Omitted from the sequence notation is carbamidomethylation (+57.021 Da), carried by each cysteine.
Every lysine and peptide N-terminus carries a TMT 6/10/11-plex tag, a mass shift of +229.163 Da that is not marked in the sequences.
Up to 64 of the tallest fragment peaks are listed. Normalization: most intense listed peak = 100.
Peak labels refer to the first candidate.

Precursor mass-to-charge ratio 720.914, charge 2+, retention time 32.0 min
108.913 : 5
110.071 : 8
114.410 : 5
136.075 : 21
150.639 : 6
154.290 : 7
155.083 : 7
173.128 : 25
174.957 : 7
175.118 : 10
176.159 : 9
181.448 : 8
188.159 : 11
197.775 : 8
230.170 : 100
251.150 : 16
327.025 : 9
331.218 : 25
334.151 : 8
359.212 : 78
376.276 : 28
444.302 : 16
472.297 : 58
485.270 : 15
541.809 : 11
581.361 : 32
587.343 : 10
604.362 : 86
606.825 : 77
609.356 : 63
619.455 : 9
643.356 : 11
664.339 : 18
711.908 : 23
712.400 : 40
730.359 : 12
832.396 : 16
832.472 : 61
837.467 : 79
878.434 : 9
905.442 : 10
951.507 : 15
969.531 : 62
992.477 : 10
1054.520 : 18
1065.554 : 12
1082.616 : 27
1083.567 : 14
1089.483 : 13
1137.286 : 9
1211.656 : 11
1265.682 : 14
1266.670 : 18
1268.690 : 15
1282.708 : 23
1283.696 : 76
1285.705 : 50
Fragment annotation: y1 at 376.28 | y3 at 604.36 | y5 at 832.47 | y6 at 969.53 | y6^2 at 485.27 | y7 at 1082.62 | y7^2 at 541.81 | b1 at 359.21 | b2 at 472.30 | b3 at 609.36 | b5 at 837.47 | b6 at 951.51 | b7 at 1065.55 | a1 at 331.22 | a2 at 444.30 | a3 at 581.36 | precursor-H2O^2 at 711.91 | precursor-NH3^2 at 712.40 | internal LH at 251.15 | immonium H at 110.07 | cleaved tag at 230.17
Plausible peptides:
1. ELHLDNNK, 99%
Modifications: only the fixed ones
Chemical formula: C57[13C]8H107N15[15N]2O19
Calculated monoisotopic mass: 1439.8138 Da
Bond coverage: 6 of 7
Neutral mass: 1439.813 Da
Order not fixed by the main ion series: L4-D5

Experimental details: The sample originates from Felis catus. Sample conditions: material: kidney cortex. Proteolytic enzyme: trypsin. Data were collected on Orbitrap Fusion Lumos.